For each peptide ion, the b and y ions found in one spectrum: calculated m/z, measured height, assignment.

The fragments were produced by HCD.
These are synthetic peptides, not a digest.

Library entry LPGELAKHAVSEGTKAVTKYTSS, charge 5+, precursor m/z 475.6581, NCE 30
984.536 7.6 = y(9)
856.441 43.0 = y(8)
833.426 15.2 = y(16)^2
785.404 35.4 = y(7)
764.896 36.7 = y(15)^2
729.378 26.6 = y(14)^2
722.046 73.4 = y(21)^3
703.039 11.4 = y(20)^3
694.385 8.9 = b(20)^3
686.336 69.6 = y(6)
679.844 100.0 = y(13)^2
660.025 26.6 = y(19)^3
645.346 7.6 = b(13)^2
636.328 36.7 = y(12)^2
622.330 17.7 = y(18)^3
616.835 6.3 = b(12)^2
598.651 5.1 = y(17)^3
597.332 19.0 = b(18)^3
585.288 29.1 = y(5)
571.806 65.8 = y(11)^2
555.953 60.7 = y(16)^3
552.314 7.6 = b(11)^2
543.295 10.1 = y(10)^2
530.626 5.1 = b(16)^3
510.292 10.1 = b(5)
508.798 13.9 = b(10)^2
492.772 24.0 = y(9)^2
464.249 5.1 = b(14)^3
459.264 65.8 = b(9)^2
457.193 12.7 = y(4)
423.745 15.2 = b(8)^2
397.208 58.3 = b(4)
393.206 19.0 = y(7)^2
339.534 3.8 = b(10)^3
306.512 5.1 = b(9)^3
294.130 16.5 = y(3)
282.833 2.5 = b(8)^3
268.166 3.8 = b(3)
211.144 21.5 = b(2)
193.082 54.4 = y(2)
106.050 97.5 = y(1)

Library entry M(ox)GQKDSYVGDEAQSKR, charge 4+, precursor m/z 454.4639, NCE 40
989.501 3.3 = y(9)
890.433 54.1 = y(8)
834.403 4.9 = y(15)^2
833.411 14.8 = y(7)
826.340 11.5 = b(7)
718.384 44.3 = y(6)
663.277 22.9 = b(6)
589.342 100.0 = y(5)
576.245 8.2 = b(5)
518.305 86.9 = y(4)
495.254 16.4 = y(9)^2
461.218 3.3 = b(4)
445.720 82.0 = y(8)^2
417.209 31.2 = y(7)^2
390.246 95.1 = y(3)
359.696 26.2 = y(6)^2
333.123 13.1 = b(3)
332.142 3.3 = b(6)^2
303.214 18.0 = y(2)
295.174 22.9 = y(5)^2
259.656 3.3 = y(4)^2
240.133 6.6 = y(6)^3
205.064 4.9 = b(2)
195.627 1.6 = y(3)^2
175.119 70.5 = y(1)

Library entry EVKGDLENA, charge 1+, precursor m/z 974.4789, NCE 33
885.431 24.0 = b(8)
845.436 10.0 = y(8)
771.388 37.0 = b(7)
746.368 100.0 = y(7)
642.346 36.0 = b(6)
618.273 6.0 = y(6)
529.262 47.0 = b(5)
414.235 55.0 = b(4)
357.213 10.0 = b(3)
229.118 7.0 = b(2)
204.098 11.0 = y(2)

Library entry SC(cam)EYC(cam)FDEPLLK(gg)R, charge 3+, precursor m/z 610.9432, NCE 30
1131.616 10.0 = y(8)
1091.344 3.0 = b(8)
984.547 14.0 = y(7)
962.302 7.0 = b(7)
869.520 14.0 = y(6)
847.275 3.0 = b(6)
740.478 100.0 = y(5)
700.207 14.0 = b(5)
646.327 3.0 = y(9)^2
643.425 26.0 = y(4)
540.176 11.0 = b(4)
530.341 35.0 = y(3)
417.257 18.0 = y(2)
377.113 18.0 = b(3)
370.742 57.0 = y(5)^2
248.070 21.0 = b(2)
175.119 11.0 = y(1)

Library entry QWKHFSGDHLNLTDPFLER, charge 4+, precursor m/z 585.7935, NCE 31
1104.568 4.0 = y(9)
990.525 4.0 = y(8)
880.934 2.0 = y(15)^2
877.441 13.0 = y(7)
840.400 7.0 = b(14)^2
807.400 2.0 = y(14)^2
776.394 17.0 = y(6)
732.363 3.0 = b(12)^2
675.821 7.0 = b(11)^2
661.367 100.0 = y(5)
618.799 2.0 = b(10)^2
564.314 37.0 = y(4)
562.257 6.0 = b(9)^2
560.602 2.0 = b(14)^3
450.883 9.0 = b(11)^3
436.214 3.0 = b(7)^2
417.246 43.0 = y(3)
388.701 3.0 = y(6)^2
331.187 51.0 = y(5)^2
315.145 1.0 = b(2)
304.162 10.0 = y(2)
175.119 11.0 = y(1)

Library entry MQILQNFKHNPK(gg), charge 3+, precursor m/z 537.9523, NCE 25
998.517 2.0 = y(7)
884.474 1.0 = y(6)
740.905 29.0 = y(11)^2
737.405 2.0 = y(5)
676.875 100.0 = y(10)^2
627.824 4.0 = b(10)^2
620.333 31.0 = y(9)^2
609.310 2.0 = y(4)
563.791 7.0 = y(8)^2
499.762 2.0 = y(7)^2
472.251 3.0 = y(3)
373.190 5.0 = b(3)
358.208 15.0 = y(2)
261.156 2.0 = y(1)
260.106 30.0 = b(2)

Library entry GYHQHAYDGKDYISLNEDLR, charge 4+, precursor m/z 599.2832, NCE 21
846.432 40.0 = y(7)
818.363 40.0 = b(14)^2
774.847 20.0 = b(13)^2
702.977 80.0 = b(18)^3
646.315 100.0 = y(5)
583.606 40.0 = b(15)^3
545.911 20.0 = b(14)^3
532.273 40.0 = y(4)
516.900 40.0 = b(13)^3
347.656 20.0 = b(6)^2
288.203 80.0 = y(2)

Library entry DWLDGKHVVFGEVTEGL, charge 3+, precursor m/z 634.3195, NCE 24
1050.537 9.0 = b(9)
951.468 5.0 = b(8)
885.428 57.0 = b(16)^2
856.918 57.0 = b(15)^2
792.396 47.0 = b(14)^2
741.872 51.0 = b(13)^2
692.338 32.0 = b(12)^2
627.817 4.0 = b(11)^2
599.306 7.0 = b(10)^2
530.225 5.0 = b(4)
419.214 7.0 = y(4)
415.198 11.0 = b(3)
318.166 16.0 = y(3)
302.114 30.0 = b(2)
189.123 100.0 = y(2)
132.102 67.0 = y(1)

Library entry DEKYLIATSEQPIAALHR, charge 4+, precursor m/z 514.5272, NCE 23
905.532 1.9 = y(8)
833.440 15.1 = b(7)
777.473 24.5 = y(7)
762.403 32.1 = b(6)
703.891 3.8 = y(13)^2
680.420 1.9 = y(6)
649.319 60.4 = b(5)
647.349 100.0 = y(12)^2
611.831 81.2 = y(11)^2
604.344 3.8 = y(16)^3
575.785 1.9 = b(10)^2
567.336 32.1 = y(5)
561.307 56.6 = y(10)^2
536.235 5.7 = b(4)
517.791 18.9 = y(9)^2
496.299 11.3 = y(4)
469.597 3.8 = y(13)^3
467.748 7.6 = b(8)^2
453.269 5.7 = y(8)^2
431.902 17.0 = y(12)^3
425.262 5.7 = y(3)
417.224 11.3 = b(7)^2
408.223 22.6 = y(11)^3
389.240 18.9 = y(7)^2
381.705 11.3 = b(6)^2
374.540 5.7 = y(10)^3
325.163 3.8 = b(5)^2
312.178 3.8 = y(2)
284.172 1.9 = y(5)^2
245.077 3.8 = b(2)
175.119 3.8 = y(1)